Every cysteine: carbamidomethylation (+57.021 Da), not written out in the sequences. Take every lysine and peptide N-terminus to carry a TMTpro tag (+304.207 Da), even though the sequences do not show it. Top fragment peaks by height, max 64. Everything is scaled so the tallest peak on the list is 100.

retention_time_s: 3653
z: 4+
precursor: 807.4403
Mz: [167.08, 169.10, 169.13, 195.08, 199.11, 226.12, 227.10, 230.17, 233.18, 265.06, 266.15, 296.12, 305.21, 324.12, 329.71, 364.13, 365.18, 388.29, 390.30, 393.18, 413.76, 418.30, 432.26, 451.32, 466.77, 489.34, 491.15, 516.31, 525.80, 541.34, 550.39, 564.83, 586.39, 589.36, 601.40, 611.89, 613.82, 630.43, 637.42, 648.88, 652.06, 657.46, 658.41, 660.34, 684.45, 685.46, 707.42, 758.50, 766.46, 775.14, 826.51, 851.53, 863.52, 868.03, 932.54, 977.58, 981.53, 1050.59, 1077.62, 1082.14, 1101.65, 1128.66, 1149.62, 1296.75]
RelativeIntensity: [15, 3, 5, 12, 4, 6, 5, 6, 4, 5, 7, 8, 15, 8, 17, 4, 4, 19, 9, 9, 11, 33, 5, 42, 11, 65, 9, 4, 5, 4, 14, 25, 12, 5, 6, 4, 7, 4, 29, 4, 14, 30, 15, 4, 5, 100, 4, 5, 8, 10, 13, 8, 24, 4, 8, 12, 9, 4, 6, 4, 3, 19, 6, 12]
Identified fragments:
* 685.46 = b4
* 489.34 = b2
* 451.32 = y1
* 418.30 = b1
* 657.46 = a4
* 637.42 = y3
* 564.83 = y8-98^2+
* 863.52 = y5
* 1128.66 = y8-98
* 305.21 = cleaved tag
* 550.39 = y2
* 826.51 = PQKPA internal
* 586.39 = b3
* 1296.75 = y10-98
* 977.58 = y13-98^2+
* 466.77 = y6-98^2+
* 390.30 = a1
* 491.15 = PS[Phospho]PE internal
* 932.54 = y6-98
* 851.53 = b6-98
* 766.46 = y4
* 613.82 = y8^2+
* 266.15 = PAP internal
* 226.12 = PQ internal
* 1077.62 = b8-98
* 601.40 = KPA internal
* 227.10 = PE internal
* 432.26 = y5^2+
* 265.06 = PS[Phospho] internal
* 868.03 = b11-98^2+
* 648.88 = y10-98^2+
* 516.31 = y7-98^2+
* 199.11 = PE-28 internal
* 364.13 = VPS[Phospho] internal
* 169.10 = AP internal
Peptide: LAPVPS[Phospho]PEPQKPAPVS[Phospho]PESVK
Probability: 0.99
Chemical formula: C122[13C]21H237N27[15N]6O45P2
Calculated mass: 3225.7273 Da
Precursor mass error: +1.5 ppm
Source protein: Chromosome alignment-maintaining phosphoprotein 1 (CHAMP1, Q96JM3)
Protein's organism: Homo sapiens
Neutral mass: 3225.732 Da
Residues the ladder does not order: P5-A13, P14-S16

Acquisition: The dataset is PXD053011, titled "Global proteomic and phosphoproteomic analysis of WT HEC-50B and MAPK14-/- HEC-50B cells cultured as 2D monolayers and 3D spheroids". The sample derives from Homo sapiens. Experimental condition: strain: HEC-50B; material: cells; time: 12 days culture; extract: phosphopeptides (Fe-NTA enrichment); mixed conditions: wild type and MAPK14 knockout, 2D monolayer and 3D spheroid; fraction: 1. Digestion enzyme: trypsin. Mass spectrometer: Orbitrap Exploris 480. Fragmentation method: HCD.